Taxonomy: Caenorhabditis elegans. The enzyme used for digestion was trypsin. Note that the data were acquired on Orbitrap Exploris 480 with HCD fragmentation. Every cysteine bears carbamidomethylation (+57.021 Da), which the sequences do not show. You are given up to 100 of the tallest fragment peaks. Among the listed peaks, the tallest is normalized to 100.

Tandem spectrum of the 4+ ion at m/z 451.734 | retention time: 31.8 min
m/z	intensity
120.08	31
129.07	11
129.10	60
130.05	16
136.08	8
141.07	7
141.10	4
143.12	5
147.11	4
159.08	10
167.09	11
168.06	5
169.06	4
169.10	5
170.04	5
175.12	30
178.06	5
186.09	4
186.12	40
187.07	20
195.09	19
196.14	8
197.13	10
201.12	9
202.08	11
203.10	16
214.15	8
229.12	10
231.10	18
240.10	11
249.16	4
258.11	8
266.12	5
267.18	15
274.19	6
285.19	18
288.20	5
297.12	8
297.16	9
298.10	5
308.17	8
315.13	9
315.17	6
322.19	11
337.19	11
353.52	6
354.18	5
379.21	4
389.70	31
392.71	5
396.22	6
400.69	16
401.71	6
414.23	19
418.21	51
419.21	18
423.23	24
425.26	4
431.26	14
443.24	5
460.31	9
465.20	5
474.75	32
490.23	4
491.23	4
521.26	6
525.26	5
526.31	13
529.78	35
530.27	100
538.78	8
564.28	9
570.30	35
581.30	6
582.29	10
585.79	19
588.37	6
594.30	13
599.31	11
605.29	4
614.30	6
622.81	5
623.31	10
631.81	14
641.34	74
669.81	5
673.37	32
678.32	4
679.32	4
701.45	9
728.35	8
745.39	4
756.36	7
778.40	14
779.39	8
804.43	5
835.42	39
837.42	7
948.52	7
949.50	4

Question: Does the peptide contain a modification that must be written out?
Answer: No, there is none to report.

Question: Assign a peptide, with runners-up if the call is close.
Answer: GKVEQGEQLGHAFTFR (confidence 0.99)

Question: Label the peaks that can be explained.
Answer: 120.08 immonium F, 159.08 internal-GE-28, 167.09 internal-GH-28, 169.06 internal-GE-18, 169.10 b2-17, 175.12 y1, 186.12 b2, 187.07 internal-GE, 195.09 internal-GH, 201.12 internal-VE-28, 229.12 internal-VE, 240.10 internal-EQ-18, 258.11 internal-EQ, 266.12 internal-GHA, 267.18 b3-18, 285.19 b3, 297.12 internal-EQG-18, 308.17 internal-LGH, 315.13 internal-EQG, 322.19 y2, 389.70 y6^2, 396.22 b4-18, 414.23 b4, 418.21 y7^2, 423.23 y3, 474.75 y8^2, 525.26 b5-17, 529.78 y9-18^2, 530.27 y9-17^2, 538.78 y9^2, 570.30 y4, 581.30 b6-18, 582.29 b11^2, 594.30 y10-18^2, 599.31 b6, 622.81 y11-18^2, 623.31 y11-17^2, 631.81 y11^2, 641.34 y5, 728.35 b7, 778.40 y6, 835.42 y7